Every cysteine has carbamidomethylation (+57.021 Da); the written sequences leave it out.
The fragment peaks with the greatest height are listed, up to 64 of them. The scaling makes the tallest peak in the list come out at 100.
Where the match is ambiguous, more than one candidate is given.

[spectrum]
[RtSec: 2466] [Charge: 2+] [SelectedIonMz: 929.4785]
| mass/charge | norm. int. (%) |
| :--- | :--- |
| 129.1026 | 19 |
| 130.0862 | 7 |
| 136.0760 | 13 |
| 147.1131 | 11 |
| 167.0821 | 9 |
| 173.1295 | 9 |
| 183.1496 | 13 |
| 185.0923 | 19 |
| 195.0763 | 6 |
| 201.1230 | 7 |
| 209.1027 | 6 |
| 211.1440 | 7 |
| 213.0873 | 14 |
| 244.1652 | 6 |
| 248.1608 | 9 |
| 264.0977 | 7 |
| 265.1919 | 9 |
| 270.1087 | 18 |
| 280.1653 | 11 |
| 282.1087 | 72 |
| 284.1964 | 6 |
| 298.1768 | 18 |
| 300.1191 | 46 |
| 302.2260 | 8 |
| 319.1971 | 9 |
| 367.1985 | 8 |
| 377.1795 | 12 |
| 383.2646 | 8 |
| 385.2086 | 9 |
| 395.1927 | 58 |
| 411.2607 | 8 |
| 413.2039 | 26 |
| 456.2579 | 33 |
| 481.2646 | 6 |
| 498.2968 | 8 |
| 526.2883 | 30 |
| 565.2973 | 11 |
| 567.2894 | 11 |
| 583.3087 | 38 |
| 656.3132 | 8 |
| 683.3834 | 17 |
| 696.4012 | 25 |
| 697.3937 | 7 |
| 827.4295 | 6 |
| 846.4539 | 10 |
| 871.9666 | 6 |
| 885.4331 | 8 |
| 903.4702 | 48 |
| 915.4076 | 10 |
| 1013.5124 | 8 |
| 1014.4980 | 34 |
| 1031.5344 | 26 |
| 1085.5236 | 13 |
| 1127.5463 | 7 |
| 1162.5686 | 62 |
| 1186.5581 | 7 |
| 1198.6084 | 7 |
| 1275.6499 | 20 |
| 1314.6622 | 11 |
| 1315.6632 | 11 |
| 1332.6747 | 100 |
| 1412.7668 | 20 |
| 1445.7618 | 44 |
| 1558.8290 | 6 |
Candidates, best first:
1. DPSLLGLMQGYVQHATK - very high, 99%
Modifications: none
Formula: C82H132N22O25S
Calculated monoisotopic mass: 1856.9455 Da
Explained intensity: 80%
Bonds covered: 15 of 16
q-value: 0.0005
Source protein: Apolipoprotein C-III (APOC3, A0A452S109)
Order taken from the database: V12-Q13
Marked peaks:
y1-H2O: 129.1026
y1-NH3: 130.0862
Imm-Y: 136.0760
y1: 147.1131
int. SL-CO: 173.1295
a2: 185.0923
b2-H2O: 195.0763
int. SL: 201.1230
int. HA: 209.1027
b2: 213.0873
y2: 248.1608
int. PSL-H2O: 280.1653
b3-H2O: 282.1087
int. LLG: 284.1964
int. PSL: 298.1768
b3: 300.1191
y3: 319.1971
a4: 385.2086
b4-H2O: 395.1927
int. PSLL: 411.2607
b4: 413.2039
y4: 456.2579
a5: 498.2968
b5: 526.2883
b6-H2O: 565.2973
y5-NH3: 567.2894
b6: 583.3087
y6: 683.3834
b8: 827.4295
y7: 846.4539
y16(2+): 871.9666
y8: 903.4702
y9-H2O: 1013.5124
y9-NH3: 1014.4980
y9: 1031.5344
y10: 1162.5686
y11: 1275.6499
y12-H2O: 1314.6622
y12-H2O+i: 1315.6632
y12: 1332.6747
y13: 1445.7618

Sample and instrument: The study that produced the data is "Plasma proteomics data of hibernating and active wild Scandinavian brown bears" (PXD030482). Taxonomy: Ursus arctos arctos. Enzyme: trypsin. Instrument: Q Exactive HF (fragmentation by HCD).